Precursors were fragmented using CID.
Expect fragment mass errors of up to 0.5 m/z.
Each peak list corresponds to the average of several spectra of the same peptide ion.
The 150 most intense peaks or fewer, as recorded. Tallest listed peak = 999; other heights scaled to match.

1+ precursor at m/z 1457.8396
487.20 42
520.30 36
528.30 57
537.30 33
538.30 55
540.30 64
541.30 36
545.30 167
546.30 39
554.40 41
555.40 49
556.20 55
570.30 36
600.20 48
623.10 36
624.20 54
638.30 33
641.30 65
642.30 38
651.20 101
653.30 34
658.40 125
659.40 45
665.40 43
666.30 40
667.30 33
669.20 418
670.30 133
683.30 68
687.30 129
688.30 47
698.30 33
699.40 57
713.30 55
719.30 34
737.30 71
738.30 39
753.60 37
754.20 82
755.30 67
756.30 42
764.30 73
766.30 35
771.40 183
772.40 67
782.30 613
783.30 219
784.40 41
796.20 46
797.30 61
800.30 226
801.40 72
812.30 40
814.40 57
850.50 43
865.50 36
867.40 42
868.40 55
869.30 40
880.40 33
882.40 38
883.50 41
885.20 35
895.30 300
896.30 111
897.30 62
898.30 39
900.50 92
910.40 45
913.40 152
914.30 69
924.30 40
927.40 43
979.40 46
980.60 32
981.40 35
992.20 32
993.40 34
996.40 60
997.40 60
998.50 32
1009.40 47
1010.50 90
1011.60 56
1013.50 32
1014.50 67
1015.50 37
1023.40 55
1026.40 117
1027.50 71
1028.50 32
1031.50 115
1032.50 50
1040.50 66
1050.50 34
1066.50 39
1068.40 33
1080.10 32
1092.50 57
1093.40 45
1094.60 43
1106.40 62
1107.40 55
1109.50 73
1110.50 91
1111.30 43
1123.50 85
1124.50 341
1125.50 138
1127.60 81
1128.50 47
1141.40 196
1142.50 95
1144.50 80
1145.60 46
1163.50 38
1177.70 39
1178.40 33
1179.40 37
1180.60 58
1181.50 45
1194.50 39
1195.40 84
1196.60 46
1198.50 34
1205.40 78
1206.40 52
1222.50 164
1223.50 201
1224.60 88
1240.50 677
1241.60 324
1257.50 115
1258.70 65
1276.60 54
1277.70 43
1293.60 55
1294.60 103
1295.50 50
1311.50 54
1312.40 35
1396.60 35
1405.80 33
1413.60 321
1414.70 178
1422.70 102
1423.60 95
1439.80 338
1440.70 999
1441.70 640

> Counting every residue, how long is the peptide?
The peptide is 13 residues long.

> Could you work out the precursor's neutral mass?
The m/z less the proton mass (1.00728), all multiplied by 1, is 1456.832 Da.

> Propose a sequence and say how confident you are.
TVLIMELINNVAK
Reliability: firm

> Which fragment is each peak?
[(545.30, "y5"), (546.30, "y5 13C"), (658.40, "y6"), (659.40, "y6 13C"), (669.20, "b6-H2O"), (670.30, "b6-H2O 13C"), (687.30, "b6"), (688.30, "b6 13C"), (771.40, "y7"), (772.40, "y7 13C"), (782.30, "b7-H2O"), (783.30, "b7-H2O 13C"), (800.30, "b7"), (801.40, "b7 13C"), (895.30, "b8-H2O"), (896.30, "b8-H2O 13C"), (900.50, "y8"), (913.40, "b8"), (914.30, "b8 13C"), (1031.50, "y9"), (1032.50, "y9 13C"), (1123.50, "b10-H2O"), (1124.50, "b10-NH3"), (1125.50, "b10-NH3 13C"), (1141.40, "b10"), (1142.50, "b10 13C"), (1144.50, "y10"), (1145.60, "y10 13C"), (1222.50, "b11-H2O"), (1240.50, "b11"), (1241.60, "b11 13C"), (1257.50, "y11"), (1258.70, "y11 13C"), (1439.80, "p-H2O"), (1440.70, "p-NH3")]